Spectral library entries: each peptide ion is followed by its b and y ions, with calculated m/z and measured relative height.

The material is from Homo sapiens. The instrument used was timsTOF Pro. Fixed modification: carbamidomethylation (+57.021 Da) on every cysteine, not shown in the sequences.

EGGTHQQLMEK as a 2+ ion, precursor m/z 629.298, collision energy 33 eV
276.155 : 100% (y2)
913.456 : 81% (y7)
648.339 : 51% (y5)
482.199 : 48% (b5)
738.317 : 48% (b7)
407.196 : 44% (y3)
851.401 : 28% (b8)
982.441 : 21% (b9)
776.397 : 8% (y6)

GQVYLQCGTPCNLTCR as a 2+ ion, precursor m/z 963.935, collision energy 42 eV
1238.507 : 100% (y10)
448.219 : 90% (b4)
335.150 : 73% (y2)
920.408 : 56% (y7)
1007.461 : 51% (b9)
1479.650 : 37% (y12)

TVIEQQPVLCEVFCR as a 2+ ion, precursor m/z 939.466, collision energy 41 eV
443.250 : 100% (b4)
710.329 : 99% (y5)
1179.565 : 86% (y9)
895.488 : 84% (b8)
571.309 : 74% (b5)
1082.512 : 73% (y8)
983.444 : 71% (y7)
482.218 : 65% (y3)
870.360 : 61% (y6)
1307.624 : 55% (y10)
1564.725 : 44% (y12)
699.367 : 43% (b6)